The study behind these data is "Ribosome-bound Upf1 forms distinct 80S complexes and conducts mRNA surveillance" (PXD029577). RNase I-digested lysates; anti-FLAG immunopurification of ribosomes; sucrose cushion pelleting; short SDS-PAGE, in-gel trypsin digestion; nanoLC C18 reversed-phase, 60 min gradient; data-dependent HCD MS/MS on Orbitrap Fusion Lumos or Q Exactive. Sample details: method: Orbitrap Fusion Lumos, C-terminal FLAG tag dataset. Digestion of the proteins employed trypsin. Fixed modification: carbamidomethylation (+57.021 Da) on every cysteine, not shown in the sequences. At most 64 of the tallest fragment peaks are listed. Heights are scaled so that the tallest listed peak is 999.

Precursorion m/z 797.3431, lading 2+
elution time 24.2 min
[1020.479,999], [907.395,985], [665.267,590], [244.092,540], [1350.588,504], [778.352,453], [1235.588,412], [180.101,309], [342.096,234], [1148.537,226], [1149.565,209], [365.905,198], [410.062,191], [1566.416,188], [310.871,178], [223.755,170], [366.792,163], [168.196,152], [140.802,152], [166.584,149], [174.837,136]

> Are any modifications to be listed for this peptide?
No, none to report.

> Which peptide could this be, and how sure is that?
- DQDSQIELSCNER: 99%

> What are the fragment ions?
y8: 1020.479
y7: 907.395
y5: 665.267
b2: 244.092
y11: 1350.588
y6: 778.352
b3-NH3: 342.096
y9: 1148.537